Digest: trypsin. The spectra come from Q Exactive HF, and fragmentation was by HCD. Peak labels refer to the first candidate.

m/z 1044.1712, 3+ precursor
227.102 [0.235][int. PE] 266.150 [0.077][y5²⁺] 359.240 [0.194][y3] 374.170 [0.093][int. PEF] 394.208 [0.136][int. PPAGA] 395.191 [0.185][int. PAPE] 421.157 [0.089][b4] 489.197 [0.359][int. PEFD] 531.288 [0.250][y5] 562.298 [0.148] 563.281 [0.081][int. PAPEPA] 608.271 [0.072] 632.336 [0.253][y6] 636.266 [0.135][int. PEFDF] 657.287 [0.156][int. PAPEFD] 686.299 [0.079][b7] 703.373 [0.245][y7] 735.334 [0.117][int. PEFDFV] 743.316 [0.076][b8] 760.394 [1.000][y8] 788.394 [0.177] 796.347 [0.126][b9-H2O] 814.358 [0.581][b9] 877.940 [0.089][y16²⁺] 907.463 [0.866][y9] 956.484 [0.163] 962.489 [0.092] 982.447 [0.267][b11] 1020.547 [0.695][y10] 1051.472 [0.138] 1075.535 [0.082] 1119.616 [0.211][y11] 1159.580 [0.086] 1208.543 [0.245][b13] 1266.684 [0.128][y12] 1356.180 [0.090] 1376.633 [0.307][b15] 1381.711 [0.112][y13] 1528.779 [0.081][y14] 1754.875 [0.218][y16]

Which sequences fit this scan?
MMASPPAGAPAPEPAPEFDFVLFGATGDLAR (99%)

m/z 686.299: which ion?
The identity of the m/z 686.299 peak is b7: the first 7 residues (MMASPPA), charge 1+.

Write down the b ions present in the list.
b4, b7, b8, b9, b11, b13 and b15.